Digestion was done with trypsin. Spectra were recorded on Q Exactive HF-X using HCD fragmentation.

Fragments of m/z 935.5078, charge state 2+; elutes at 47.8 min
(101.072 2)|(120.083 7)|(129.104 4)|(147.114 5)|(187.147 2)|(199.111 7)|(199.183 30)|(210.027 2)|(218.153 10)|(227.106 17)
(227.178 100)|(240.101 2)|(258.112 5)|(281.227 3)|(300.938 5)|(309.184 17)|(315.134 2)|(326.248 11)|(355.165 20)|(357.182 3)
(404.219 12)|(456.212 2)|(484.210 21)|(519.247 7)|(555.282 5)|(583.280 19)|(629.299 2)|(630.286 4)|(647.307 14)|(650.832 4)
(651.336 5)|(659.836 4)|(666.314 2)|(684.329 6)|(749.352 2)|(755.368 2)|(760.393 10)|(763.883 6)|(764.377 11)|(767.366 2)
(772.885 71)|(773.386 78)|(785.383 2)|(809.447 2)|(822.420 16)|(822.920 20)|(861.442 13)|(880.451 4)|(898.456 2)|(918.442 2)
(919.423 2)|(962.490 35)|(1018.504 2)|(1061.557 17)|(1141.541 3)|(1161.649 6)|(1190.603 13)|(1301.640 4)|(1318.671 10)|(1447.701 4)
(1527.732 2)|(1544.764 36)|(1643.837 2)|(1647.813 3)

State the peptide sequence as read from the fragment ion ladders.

Precursor at m/z 935.5078 and 2+, hence neutral mass 1869.001 Da.

The y series goes from the C-terminus, and its starting value is water plus a proton (19.018):
y1 147.114: +128.096 = K
y2 218.153: +71.039 = A
y? 404.219: +186.066 = maybe W, or A + D, or E + G; order not shown
y? 519.247: +115.028 = D
y? 647.307: +128.060 = Q
y? 760.393: +113.086 = L/I
y? 861.442: +101.049 = T
y? 962.490: +101.048 = T
y? 1061.557: +99.067 = V
y? 1190.603: +129.046 = E
y? 1318.671: +128.068 = Q
y? 1447.701: +129.030 = E
y? 1544.764: +97.063 = P
y? 1643.837: +99.073 = V
Last y ion to whole peptide (MH+): 226.17 = tentatively L/I + L/I

The b ladder begins at 1.007 (a proton) and is read from the N-terminus:
b2 227.178: +226.171 = tentatively L/I + L/I
b3 326.248: +99.070 = V
b? 809.447: +483.199 = a gap, left open

These singly charged ions give only part of the sequence: <226.171>VPEQEVTTLQD<186.066>AK. L = Leu or Ile.

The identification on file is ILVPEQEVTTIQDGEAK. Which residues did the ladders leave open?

IL weighs 226.168, for the gap of 226.171.
GE weighs 186.064, for the gap of 186.066.
Total: 1868.973 Da calculated, 1869.001 Da from the precursor.

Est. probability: 0.99
Annotated peaks:
227.178: b2
773.386: y14²⁺ isotope
772.885: y14²⁺
1544.764: y14
962.490: y9
199.183: a2
484.210: internal PEQE
822.920: y15²⁺ isotope
355.165: internal PEQ
583.280: internal PEQEV
227.106: internal PE
1061.557: y10
822.420: y15²⁺
647.307: y6
1190.603: y11
861.442: y8
404.219: y4
764.377: y14-NH3²⁺
326.248: b3
760.393: y7
1318.671: y12
218.153: y2
199.111: internal PE-CO
519.247: y5
763.883: y14-H2O²⁺
684.329: internal PEQEVT
258.112: internal EQ
651.336: y12-H2O²⁺ isotope
147.114: y1
630.286: y6-NH3
1447.701: y13
1301.640: y12-NH3
650.832: y12-H2O²⁺
129.104: y1-H2O
659.836: y12²⁺
357.182: internal QEV
101.072: imm Q
809.447: b7
629.299: y6-H2O
1643.837: y15
240.101: internal EQ-H2O
1527.732: y14-NH3